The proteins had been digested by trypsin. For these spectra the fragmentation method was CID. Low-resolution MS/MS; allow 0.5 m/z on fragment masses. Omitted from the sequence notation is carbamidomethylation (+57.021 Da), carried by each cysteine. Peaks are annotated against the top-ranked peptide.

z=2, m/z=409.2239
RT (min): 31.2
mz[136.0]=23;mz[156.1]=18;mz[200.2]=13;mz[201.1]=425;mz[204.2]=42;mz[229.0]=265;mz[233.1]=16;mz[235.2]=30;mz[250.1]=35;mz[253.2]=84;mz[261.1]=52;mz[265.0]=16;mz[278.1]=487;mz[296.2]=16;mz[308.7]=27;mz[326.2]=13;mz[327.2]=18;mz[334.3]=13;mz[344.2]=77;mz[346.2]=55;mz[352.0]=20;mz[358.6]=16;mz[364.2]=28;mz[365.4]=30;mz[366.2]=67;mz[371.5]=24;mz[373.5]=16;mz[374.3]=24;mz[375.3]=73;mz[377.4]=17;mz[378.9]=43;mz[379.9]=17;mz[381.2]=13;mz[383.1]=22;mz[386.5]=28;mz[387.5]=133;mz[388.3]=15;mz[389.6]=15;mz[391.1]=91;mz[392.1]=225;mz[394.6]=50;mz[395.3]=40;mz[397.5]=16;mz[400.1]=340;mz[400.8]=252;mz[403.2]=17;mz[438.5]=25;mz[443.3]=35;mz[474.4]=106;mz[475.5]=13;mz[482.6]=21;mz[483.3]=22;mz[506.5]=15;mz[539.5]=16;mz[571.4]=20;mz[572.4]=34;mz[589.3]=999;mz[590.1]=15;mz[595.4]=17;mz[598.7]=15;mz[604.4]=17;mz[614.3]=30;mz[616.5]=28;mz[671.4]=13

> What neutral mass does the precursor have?
816.433 Da; that is (m/z − 1.00728) times 2.

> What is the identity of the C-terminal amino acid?
K, that is, lysine.

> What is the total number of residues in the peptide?
Its length is 7 residues.

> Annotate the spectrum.
204.2 -> y2 +GK; 375.3 -> y3 +K[Carbamyl]; 474.4 -> y4 +V; 589.3 -> y5 +D; 229.0 -> b2 +DI; 344.2 -> b3 +D; 443.3 -> b4 +V; 614.3 -> b5 +K[Carbamyl]; 571.4 -> y5-H2O; 572.4 -> y5-NH3; 201.1 -> a2; 400.1 -> precursor-H2O 2+; 475.5 -> y4 isotope; 590.1 -> y5 isotope

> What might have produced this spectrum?
DIDVK[Carbamyl]GK
Conf.: high, 90%